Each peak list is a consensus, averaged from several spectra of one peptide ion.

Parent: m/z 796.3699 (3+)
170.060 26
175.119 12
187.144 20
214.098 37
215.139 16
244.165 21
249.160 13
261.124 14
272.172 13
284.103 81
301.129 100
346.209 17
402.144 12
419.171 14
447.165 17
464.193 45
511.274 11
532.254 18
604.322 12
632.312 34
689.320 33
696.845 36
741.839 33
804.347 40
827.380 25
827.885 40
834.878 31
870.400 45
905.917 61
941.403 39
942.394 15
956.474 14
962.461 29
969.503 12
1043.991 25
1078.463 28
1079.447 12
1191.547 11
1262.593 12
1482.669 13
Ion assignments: 346.209 = y3 | 689.320 = y6 | 804.347 = y7 | 941.403 = y8 | 1078.463 = y9 | 1191.547 = y10 | 1262.593 = y11 | 1482.669 = y13 | 741.839 = y13^2+ | 834.878 = y14^2+ | 870.400 = y15^2+ | 905.917 = y16^2+ | 1043.991 = y18^2+ | 301.129 = b2 | 464.193 = b3 | 284.103 = b2-NH3 | 447.165 = b3-NH3 | 942.394 = y8 iso1
What it could be:
1) WNYLAAWGYALHHN(+0.98)NNDQAK (confidence 0.90)
Theoretical neutral mass: 2386.0879 Da; Bond coverage: 13 of 19; Order taken from the database: W1-N2, G8-Y9, N15-D17, Q18-K20

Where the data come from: Sample source (organism): Escherichia coli. The method of fragmentation was HCD.